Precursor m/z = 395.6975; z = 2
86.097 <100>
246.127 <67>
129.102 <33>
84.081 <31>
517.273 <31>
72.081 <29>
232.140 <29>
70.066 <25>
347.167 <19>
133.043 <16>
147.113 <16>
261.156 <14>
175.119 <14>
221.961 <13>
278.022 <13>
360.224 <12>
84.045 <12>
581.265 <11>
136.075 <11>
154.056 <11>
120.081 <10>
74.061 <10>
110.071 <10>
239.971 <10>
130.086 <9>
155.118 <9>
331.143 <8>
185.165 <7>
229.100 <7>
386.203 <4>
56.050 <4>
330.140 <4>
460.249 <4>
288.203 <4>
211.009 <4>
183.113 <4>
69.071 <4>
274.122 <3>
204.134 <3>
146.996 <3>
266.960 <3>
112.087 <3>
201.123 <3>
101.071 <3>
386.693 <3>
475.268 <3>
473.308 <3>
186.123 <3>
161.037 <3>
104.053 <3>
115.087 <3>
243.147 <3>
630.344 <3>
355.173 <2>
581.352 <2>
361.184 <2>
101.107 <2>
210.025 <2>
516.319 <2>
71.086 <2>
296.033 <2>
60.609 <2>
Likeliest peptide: C(+57.02)LGLN(+0.98)GR, 98%
Chemical formula: C31H55N11O11S
Monoisotopic mass: 789.3803 Da
Cleavages seen: 5 of 6
Protein match: Fatty acid synthase (FASN1, B7Z001)
Measured neutral mass: 789.380 Da
Assignments:
y1+ +R: 175.119
y2+ +G: 232.140
y3+ +N(+0.98): 347.167
y4+ +L: 460.249
y5+ +G: 517.273
b2+ +C(+57.02)L: 274.122
b3+ +G: 331.143
y3-NH3+: 330.140
a1+: 133.043
a2+: 246.127
precursor-H2O++: 386.693
immonium L/I: 86.097
immonium R-NH3: 112.087

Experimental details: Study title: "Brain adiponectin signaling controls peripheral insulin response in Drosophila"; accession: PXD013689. Sample origin: Drosophila melanogaster. Sample conditions: material: whole larvae lysate; extract: anti-Myc immunoprecipitation. Proteolytic enzyme: trypsin. Instrument = Q Exactive.